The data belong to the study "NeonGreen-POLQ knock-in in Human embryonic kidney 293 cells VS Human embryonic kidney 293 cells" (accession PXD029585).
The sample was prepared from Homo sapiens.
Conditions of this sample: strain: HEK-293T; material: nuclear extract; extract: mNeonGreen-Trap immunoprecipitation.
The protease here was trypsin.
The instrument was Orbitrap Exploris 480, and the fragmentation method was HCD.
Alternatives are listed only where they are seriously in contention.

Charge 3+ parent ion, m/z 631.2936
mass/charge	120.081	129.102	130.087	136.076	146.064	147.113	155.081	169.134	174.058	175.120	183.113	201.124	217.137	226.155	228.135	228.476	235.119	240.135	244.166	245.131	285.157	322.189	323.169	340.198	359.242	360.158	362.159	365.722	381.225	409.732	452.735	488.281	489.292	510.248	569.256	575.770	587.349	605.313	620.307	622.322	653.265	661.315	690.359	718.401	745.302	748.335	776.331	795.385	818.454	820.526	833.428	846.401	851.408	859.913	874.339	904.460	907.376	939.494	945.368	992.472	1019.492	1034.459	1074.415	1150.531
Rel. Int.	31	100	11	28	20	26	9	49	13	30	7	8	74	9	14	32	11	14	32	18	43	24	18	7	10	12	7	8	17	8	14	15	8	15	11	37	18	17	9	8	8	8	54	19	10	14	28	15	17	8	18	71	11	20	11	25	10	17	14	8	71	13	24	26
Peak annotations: 175.120: y1 +R, 359.242: y3 +IA, 488.281: y4 +E, 587.349: y5 +V, 690.359: y6 +C, 818.454: y7 +K, 409.732: y7²⁺, 795.385: y14²⁺, 859.913: y15²⁺ +E, 174.058: b1 +(ac)-M, 745.302: b6, 874.339: b7 +E, 945.368: b8 +A, 1074.415: b9 +E, 653.265: b11²⁺ +KC, 851.408: y15-NH3²⁺, 146.064: a1
Proposed peptide: (ac)-MEGNRDEAEKCVEIAR, 99%
Modified residues: acetylation on the N-terminus
Formula: C75H126N24O29S2
Share of listed intensity explained: 22%
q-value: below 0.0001
Measured neutral mass: 1890.859 Da
Residues the ladder does not order: G3-D6, I14-A15